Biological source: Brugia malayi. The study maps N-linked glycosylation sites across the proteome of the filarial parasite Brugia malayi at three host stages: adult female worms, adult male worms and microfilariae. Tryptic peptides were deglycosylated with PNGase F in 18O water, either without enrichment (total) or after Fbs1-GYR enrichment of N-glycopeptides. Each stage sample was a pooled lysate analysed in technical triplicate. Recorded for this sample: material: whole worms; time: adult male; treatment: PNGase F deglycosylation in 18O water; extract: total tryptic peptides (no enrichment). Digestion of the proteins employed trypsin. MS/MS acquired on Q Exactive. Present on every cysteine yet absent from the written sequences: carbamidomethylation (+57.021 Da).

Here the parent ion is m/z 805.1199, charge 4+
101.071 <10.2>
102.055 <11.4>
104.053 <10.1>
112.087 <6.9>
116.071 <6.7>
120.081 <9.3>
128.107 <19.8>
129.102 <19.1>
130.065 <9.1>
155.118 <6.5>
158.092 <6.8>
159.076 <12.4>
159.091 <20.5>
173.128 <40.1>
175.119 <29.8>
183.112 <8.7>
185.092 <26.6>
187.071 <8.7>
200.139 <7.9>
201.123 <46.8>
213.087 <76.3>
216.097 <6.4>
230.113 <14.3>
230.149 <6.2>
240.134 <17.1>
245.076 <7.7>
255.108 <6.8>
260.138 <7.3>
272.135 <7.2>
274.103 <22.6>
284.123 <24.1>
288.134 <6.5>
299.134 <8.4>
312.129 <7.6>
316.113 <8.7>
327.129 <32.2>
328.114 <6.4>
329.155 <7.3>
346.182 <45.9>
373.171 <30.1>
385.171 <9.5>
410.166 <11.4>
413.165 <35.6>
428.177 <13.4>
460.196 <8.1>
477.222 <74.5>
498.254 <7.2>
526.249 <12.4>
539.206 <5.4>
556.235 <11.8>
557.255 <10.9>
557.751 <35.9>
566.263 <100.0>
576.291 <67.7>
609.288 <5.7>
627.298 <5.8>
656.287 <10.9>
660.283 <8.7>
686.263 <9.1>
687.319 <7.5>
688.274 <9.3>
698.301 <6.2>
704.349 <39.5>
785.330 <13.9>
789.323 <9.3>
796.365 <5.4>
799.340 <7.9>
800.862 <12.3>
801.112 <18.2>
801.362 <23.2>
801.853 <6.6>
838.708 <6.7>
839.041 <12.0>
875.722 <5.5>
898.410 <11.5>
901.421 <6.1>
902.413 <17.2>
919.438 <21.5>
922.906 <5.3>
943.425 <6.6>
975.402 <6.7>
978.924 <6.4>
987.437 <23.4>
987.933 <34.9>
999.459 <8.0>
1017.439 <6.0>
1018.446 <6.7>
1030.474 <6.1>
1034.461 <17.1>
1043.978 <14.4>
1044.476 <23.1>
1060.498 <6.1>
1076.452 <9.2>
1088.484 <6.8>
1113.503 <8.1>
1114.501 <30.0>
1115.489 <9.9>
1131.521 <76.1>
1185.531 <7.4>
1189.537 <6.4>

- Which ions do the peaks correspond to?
  y1 +R at 175.119, y3 +GN at 346.182, y4 +M at 477.222, y5 +V at 576.291, y6 +Q at 704.349, y8 +NT at 919.438, y9 +D at 1034.461, y10 +P at 1131.521, y10++ at 566.263, y12++ +EL at 687.319, b2 +VT at 201.123, b4 +GD at 373.171, b7 +PDA at 656.287, b8 +E at 785.330, b9 +I at 898.410, b10 +T at 999.459, b11 +W at 1185.531, b17++ at 922.906, b18++ +E at 987.437, b19++ +L at 1043.978, y1-NH3 at 158.092, y2-NH3 at 272.135, y3-NH3 at 329.155, y4-NH3 at 460.196, y8-H2O at 901.421, y8-NH3 at 902.413, y9-NH3 at 1017.439, y10-H2O at 1113.503, y10-NH3 at 1114.501, y10-H2O++ at 557.255, y10-NH3++ at 557.751, b2-H2O at 183.112, b3-H2O at 240.134, b18-NH3++ at 978.924, a2 at 173.128, a3 at 230.149, p-NH3++++ at 800.862, int(TG) at 159.076, int(DP-CO) at 185.092, int(DA) at 187.071, int(DP) at 213.087, int(NT) at 216.097, int(TQ) at 230.113, int(ED) at 245.076, int(TW-CO) at 260.138, int(TGD) at 274.103, int(PDA) at 284.123, int(TW) at 288.134, int(DAE) at 316.113, int(PDN) at 327.129, int(DPD) at 328.114, int(PDAE) at 413.165, int(PDNT) at 428.177, int(PDAEI) at 526.249, int(PDNTQ) at 556.235, int(PDAEIT) at 627.298, Imm-Q at 101.071, Imm-E at 102.055, Imm-M at 104.053, Imm-R-NH3 at 112.087, Imm-W at 159.091, p-NH3++++ M+1 at 801.112, p-NH3++++ M+2 at 801.362, b18++ M+1 at 987.933, y9-NH3 M+1 at 1018.446, b19++ M+1 at 1044.476

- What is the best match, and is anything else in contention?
  VTGDPDAEITWTKEGEDELPDNTQVMGNR
Est. probability: 99%
Alternatives: -

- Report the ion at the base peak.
  m/z 566.263 is labelled y10++, which refers to the last 10 residues (PDNTQVMGNR), charge 2+.

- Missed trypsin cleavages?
  missed=1; after K13.

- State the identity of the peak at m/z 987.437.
  The peak at m/z 987.437 is b18++: the first 18 residues (VTGDPDAEITWTKEGEDE), charge 2+.

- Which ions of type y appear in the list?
  y1, y3, y4, y5, y6, y8, y9, y10 and y12.